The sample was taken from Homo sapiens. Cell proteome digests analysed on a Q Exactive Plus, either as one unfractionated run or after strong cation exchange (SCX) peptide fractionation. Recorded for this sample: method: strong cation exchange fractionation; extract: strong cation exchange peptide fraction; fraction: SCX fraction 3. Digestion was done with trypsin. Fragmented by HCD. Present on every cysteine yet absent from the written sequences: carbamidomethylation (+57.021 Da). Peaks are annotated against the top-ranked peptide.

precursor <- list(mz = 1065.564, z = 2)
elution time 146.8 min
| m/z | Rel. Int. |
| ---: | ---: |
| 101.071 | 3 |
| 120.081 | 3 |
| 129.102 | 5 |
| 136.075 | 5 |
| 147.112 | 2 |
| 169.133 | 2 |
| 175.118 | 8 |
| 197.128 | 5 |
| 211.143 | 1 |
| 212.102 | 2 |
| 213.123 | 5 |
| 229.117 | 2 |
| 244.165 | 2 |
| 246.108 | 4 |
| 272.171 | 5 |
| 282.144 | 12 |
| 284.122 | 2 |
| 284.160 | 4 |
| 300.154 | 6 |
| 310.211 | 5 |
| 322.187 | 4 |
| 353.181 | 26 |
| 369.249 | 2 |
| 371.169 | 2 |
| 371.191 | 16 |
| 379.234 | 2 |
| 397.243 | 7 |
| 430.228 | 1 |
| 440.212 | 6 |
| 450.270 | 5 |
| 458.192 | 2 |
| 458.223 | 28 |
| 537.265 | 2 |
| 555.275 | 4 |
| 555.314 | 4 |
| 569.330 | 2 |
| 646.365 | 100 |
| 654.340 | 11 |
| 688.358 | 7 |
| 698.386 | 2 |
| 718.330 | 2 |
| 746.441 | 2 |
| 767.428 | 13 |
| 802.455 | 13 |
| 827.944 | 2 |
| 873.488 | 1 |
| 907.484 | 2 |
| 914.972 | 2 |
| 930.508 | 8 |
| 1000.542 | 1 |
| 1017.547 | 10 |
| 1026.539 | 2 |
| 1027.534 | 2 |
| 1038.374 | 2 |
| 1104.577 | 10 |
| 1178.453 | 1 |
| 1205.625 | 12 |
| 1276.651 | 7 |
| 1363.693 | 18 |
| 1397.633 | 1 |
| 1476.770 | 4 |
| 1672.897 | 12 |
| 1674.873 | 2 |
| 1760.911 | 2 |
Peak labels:
646.365  y6
458.223  b5
353.181  b4-H2O
1363.693  y15
371.191  b4
802.455  y8
767.428  b8
282.144  b3-H2O
1672.897  y18
1205.625  y13
654.340  b7
1017.547  y11
1104.577  y12
930.508  y10
175.118  y1
1276.651  y14
397.243  internal SPVI
440.212  b5-H2O
300.154  b3
213.123  b2
197.128  internal PV
310.211  internal PVI
1476.770  y16
284.160  internal SPV
246.108  internal SAS
322.187  y2
555.275  b6
120.081  Imm-F
827.944  y18-H2O++
1027.534  b11 M+1
907.484  b10-H2O
537.265  b6-H2O
1026.539  b11
569.330  internal PVISAT
169.133  internal PV-CO
212.102  internal PGG
430.228  a5
873.488  y9
Possible identities:
* (+42.01)-AVSASPVISATSSGAGVPGGLFR, probability 99%
Molecular formula: C93H152N26O31
Calculated mass: 2129.1117 Da
Matched intensity: 85%
Backbone bonds with an ion: 17 of 22
From protein: Dachshund homolog 2 (DACH2, Q96NX9)
Protein positions: 2-24
Taxon: Homo sapiens